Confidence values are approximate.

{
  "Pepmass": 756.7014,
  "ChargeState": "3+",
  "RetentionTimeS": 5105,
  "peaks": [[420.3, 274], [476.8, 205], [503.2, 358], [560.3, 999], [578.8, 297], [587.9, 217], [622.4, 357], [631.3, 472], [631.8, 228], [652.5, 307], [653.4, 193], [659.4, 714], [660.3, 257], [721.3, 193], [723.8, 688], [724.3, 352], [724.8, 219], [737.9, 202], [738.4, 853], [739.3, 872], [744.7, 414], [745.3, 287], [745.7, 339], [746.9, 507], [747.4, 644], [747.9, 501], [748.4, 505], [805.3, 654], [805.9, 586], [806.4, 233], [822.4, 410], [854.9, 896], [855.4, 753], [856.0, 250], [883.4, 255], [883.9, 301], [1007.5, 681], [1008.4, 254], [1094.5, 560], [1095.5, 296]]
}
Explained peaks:
- 560.3: y6+
- 854.9: b13++
- 659.4: y7+
- 723.8: b11++
- 1007.5: y10+
- 805.3: b12++
- 1094.5: y11+
- 631.3: b9++
- 822.4: y8+
- 503.2: y5+
- 883.9: b14++
- 1095.5: y11+ iso1
- 420.3: b1+
- 660.3: y7+ iso1
- 1008.4: y10+ iso1
- 587.9: b8++
Peptide call: (+304.21)-N(+0.98)AHSATTWSGQYVGGAEAR
Estimated probability: 0.90
PTMs: an iTRAQ 8-plex tag on the N-terminus and deamidation on N1 | Calculated mass: 2267.0874 Da | Error: -2.2 ppm | Share of listed intensity explained: 46% | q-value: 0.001 | Source protein: Streptavidin (P22629) | Position in protein: 109-127 | Taxon: Streptomyces avidinii

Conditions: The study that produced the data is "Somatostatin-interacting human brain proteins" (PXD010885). The sample was sourced from Homo sapiens. Affinity capture interactome study identifying human brain proteins that bind somatostatin. Biotinylated SST28, SST14 and a truncated control peptide (SST14Δ7–10) were used as baits on streptavidin beads with frontal lobe extracts from three non-dementia brains; eluates were iTRAQ 8-plex labelled and pooled for relative quantitation. Sample details: material: brain frontal lobe extract; clinical group: non-dementia postmortem; extract: streptavidin affinity capture eluate with biotinylated somatostatin peptide baits; mixed baits: SST28, SST14, SST14Δ7–10 control. Peptides were generated by digestion with trypsin. These are CID spectra acquired on Orbitrap Fusion ETD. Expect fragment mass errors of up to 0.5 m/z.